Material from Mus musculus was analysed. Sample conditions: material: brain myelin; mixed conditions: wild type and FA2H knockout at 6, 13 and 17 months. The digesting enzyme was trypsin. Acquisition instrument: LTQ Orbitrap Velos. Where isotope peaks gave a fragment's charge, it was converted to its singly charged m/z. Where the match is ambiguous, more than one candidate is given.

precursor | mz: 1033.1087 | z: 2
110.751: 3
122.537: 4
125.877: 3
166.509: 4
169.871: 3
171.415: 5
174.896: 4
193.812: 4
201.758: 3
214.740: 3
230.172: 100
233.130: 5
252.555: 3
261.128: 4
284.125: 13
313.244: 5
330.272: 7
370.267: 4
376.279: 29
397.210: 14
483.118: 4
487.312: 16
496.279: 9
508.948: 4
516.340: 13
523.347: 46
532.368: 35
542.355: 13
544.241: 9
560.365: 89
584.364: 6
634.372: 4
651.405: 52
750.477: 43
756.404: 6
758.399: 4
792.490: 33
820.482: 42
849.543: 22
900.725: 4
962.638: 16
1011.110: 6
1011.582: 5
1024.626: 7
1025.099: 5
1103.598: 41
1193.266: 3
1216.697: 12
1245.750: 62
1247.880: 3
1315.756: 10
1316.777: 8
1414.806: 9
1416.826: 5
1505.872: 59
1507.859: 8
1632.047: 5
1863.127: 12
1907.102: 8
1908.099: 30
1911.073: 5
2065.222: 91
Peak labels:
| m/z | ion |
|---|---|
| 376.279 | y1 |
| 523.347 | y2 |
| 651.405 | y3 |
| 750.477 | y4 |
| 849.543 | y5 |
| 962.638 | y6 |
| 1245.750 | y9 |
| 1505.872 | y11 |
| 1863.127 | y12 |
| 560.365 | b3 |
| 820.482 | b5 |
| 1103.598 | b8 |
| 1216.697 | b9 |
| 1315.756 | b10 |
| 542.355 | b3-H2O |
| 532.368 | a3 |
| 792.490 | a5 |
| 2065.222 | prec |
| 284.125 | internal PAD |
| 397.210 | internal PADI |
| 496.279 | internal PADIV |
| 544.241 | internal PYPAD |
| 230.172 | tag ion |
What it could be:
- TTK(tmt)PYPADIVVQFK(tmt): 99%
Mass error: +0.2 ppm | Explained intensity: 79% | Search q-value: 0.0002 | From protein: Contactin-1 (Cntn1, P12960) | Residues: 236-249 | Order not fixed by the main ion series: P4-Y5, P6-D8